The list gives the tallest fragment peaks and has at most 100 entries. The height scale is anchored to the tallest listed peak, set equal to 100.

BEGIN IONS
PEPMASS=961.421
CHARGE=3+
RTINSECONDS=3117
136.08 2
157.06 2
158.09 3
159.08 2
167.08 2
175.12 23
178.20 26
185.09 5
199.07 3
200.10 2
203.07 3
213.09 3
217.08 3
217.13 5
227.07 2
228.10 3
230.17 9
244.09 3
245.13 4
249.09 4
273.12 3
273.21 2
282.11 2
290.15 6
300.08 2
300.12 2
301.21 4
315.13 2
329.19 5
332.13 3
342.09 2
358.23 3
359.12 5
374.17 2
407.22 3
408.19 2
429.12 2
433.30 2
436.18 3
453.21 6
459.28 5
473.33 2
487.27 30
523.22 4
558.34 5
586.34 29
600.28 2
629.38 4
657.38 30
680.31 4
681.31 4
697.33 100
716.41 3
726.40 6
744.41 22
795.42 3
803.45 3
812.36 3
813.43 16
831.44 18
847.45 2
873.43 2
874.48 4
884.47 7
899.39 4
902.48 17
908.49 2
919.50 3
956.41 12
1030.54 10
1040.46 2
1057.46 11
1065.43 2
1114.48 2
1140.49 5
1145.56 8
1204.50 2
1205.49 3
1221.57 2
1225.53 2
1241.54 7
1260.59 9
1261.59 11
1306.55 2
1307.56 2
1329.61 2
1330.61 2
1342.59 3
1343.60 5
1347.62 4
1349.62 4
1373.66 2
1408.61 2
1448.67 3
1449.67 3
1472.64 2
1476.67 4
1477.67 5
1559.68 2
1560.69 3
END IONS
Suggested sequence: [TMT6plex]-AGEVASSAQDDSETTM[Oxidation]TGSDPFYDR [near certain, 99%]
Formula: C115[13C]4H181N30[15N]O50S | Monoisotopic mass: 2881.2399 Da | Explained intensity: 85% | Backbone bonds with an ion: 23 of 24 | Protein's organism: Mus musculus | Precursor neutral mass: 2881.241 Da
Fragment assignments: 136.08 = immonium Y; 158.09 = y1-NH3; 159.08 = internal-AS; 175.12 = y1; 185.09 = internal-DP-CO; 199.07 = internal-SE-H2O; 200.10 = internal-AQ; 203.07 = internal-DS; 213.09 = internal-DP; 217.08 = internal-SE; 217.13 = internal-PF-CO; 230.17 = tag ion; 244.09 = internal-QD; 245.13 = internal-PF; 249.09 = internal-TM[Oxidation]; 273.12 = y2-NH3; 273.21 = a1; 282.11 = internal-SDP-H2O; 290.15 = y2; 300.12 = internal-SDP; 301.21 = b1; 315.13 = internal-AQD; 358.23 = b2; 359.12 = internal-QDD; 374.17 = internal-SSAQ; 408.19 = internal-PFY; 436.18 = y3-NH3; 453.21 = y3; 459.28 = a3; 487.27 = b3; 523.22 = internal-DPFY; 558.34 = a4; 586.34 = b4; 600.28 = y4; 629.38 = a5; 657.38 = b5; 680.31 = y5-NH3; 697.33 = y5; 716.41 = a6; 726.40 = b6-H2O; 744.41 = b6; 803.45 = a7; 812.36 = y6; 813.43 = b7-H2O; 831.44 = b7; 874.48 = a8; 884.47 = b8-H2O; 899.39 = y7; 902.48 = b8; 956.41 = y8; 1030.54 = b9; 1057.46 = y9; 1140.49 = y10-CH4SO; 1145.56 = b10; 1204.50 = y10; 1205.49 = y10 M+1; 1241.54 = y11-CH4SO; 1260.59 = b11; 1261.59 = b11 M+1; 1329.61 = b12-H2O; 1330.61 = b12-H2O M+1; 1342.59 = y12-CH4SO; 1343.60 = y12-CH4SO M+1; 1347.62 = b12; 1448.67 = a13; 1449.67 = a13 M+1; 1476.67 = b13; 1477.67 = b13 M+1; 1560.69 = b14-NH3

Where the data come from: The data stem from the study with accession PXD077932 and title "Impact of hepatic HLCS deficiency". The specimen is from Mus musculus. Sample details: run type: fraction series; material: liver; genotype: Hlcs floxed; time: 24 h fasted; tmt mix: eGFP-injected control and iCre-injected Hlcs liver knockout; fraction: 13. enzyme=trypsin. Fragmentation by HCD; spectra measured on Orbitrap Fusion Lumos.